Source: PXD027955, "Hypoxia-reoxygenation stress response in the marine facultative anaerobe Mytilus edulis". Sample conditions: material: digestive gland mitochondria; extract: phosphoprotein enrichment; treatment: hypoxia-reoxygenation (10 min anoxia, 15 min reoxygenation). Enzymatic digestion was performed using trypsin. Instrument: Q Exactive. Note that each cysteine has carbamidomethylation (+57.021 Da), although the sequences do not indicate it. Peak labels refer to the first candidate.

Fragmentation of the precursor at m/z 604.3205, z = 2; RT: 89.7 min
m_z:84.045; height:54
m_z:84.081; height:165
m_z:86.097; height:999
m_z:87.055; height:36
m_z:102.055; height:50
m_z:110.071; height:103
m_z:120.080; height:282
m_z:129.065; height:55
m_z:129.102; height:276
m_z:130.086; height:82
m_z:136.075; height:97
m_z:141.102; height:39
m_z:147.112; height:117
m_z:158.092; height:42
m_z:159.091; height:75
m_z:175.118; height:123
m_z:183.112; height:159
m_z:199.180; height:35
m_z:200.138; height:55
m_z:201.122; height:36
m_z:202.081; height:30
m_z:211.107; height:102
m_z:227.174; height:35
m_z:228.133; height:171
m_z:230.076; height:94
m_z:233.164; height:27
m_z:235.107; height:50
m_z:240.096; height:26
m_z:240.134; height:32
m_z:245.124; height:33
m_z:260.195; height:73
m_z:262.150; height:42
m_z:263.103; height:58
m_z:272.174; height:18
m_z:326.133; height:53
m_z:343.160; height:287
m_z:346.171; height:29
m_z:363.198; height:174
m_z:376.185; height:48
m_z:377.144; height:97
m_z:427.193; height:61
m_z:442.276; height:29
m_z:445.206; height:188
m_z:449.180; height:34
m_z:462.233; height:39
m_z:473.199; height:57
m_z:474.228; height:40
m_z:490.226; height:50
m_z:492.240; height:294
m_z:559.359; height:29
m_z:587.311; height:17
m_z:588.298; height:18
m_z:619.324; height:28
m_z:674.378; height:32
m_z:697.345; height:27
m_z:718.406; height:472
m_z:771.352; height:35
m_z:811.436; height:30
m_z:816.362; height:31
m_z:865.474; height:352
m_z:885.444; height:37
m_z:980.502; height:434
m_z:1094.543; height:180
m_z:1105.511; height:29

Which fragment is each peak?
m/z 175.118: y1
m/z 262.150: y2
m/z 363.198: y3
m/z 492.240: y4
m/z 718.406: y6
m/z 865.474: y7
m/z 980.502: y8
m/z 1094.543: y9
m/z 228.133: b2
m/z 343.160: b3
m/z 490.226: b4
m/z 158.092: y1-NH3
m/z 245.124: y2-NH3
m/z 346.171: y3-NH3
m/z 474.228: y4-H2O
m/z 587.311: y5-H2O
m/z 588.298: y5-NH3
m/z 211.107: b2-NH3
m/z 326.133: b3-NH3
m/z 473.199: b4-NH3
m/z 200.138: a2
m/z 462.233: a4
m/z 199.180: int LL-CO
m/z 202.081: int ND-CO
m/z 227.174: int LL
m/z 230.076: int ND
m/z 235.107: int DF-CO
m/z 263.103: int DF
m/z 376.185: int DFL
m/z 377.144: int NDF
m/z 84.045: immonium E-H2O
m/z 86.097: immonium L/I
m/z 87.055: immonium N
m/z 102.055: immonium E
m/z 120.080: immonium F

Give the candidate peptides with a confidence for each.
LNDFLLETSR (confident)

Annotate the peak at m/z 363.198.
The ion y3 accounts for m/z 363.198: the last 3 residues (TSR), charge 1+.